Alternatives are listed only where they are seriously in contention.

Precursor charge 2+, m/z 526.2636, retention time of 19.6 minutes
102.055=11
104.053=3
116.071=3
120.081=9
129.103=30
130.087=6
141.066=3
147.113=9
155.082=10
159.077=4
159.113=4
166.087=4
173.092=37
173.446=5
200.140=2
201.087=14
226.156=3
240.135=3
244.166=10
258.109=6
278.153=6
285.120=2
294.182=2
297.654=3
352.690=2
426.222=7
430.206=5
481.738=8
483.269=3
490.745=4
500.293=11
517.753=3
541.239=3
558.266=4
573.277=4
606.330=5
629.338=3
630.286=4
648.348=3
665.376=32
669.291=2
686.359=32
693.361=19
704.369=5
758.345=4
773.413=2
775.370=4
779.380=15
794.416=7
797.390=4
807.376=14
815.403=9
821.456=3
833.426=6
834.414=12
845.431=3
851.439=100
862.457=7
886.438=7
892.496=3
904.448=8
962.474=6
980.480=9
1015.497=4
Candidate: AEGESRQKF
Probability: 99%
Mods: none; Bond coverage: 7 of 8; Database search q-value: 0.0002
Annotated peaks: y1 at 166.087, y2 at 294.182, y5 at 665.376, y6 at 794.416, y7 at 851.439, y7++ at 426.222, y8 at 980.480, y8++ at 490.745, b2 at 201.087, b3 at 258.109, b6 at 630.286, b7 at 758.345, b8 at 886.438, y5-NH3 at 648.348, y7-H2O at 833.426, y7-NH3 at 834.414, y8-H2O at 962.474, y8-H2O++ at 481.738, a2 at 173.092, p-NH3++ at 517.753, internal-GESR at 430.206, internal-SRQK at 500.293, imm. E at 102.055, imm. F at 120.081

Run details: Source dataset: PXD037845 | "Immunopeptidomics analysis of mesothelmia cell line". The sample derives from Homo sapiens. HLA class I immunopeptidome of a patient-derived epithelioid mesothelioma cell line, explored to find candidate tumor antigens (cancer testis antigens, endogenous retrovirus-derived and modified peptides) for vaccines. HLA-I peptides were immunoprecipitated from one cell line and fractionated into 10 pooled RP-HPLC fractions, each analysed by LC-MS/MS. Cryomilled cells lysed in IGEPAL buffer; HLA-I complexes captured with W6/32 antibody, eluted with 10% acetic acid, RP-HPLC fractionated into 48 fractions concatenated to 10; nanoLC C18 Orbitrap Fusion DDA, HCD, no enzyme. No protease digestion was performed before the peptides were measured. Acquisition was done on Orbitrap Fusion.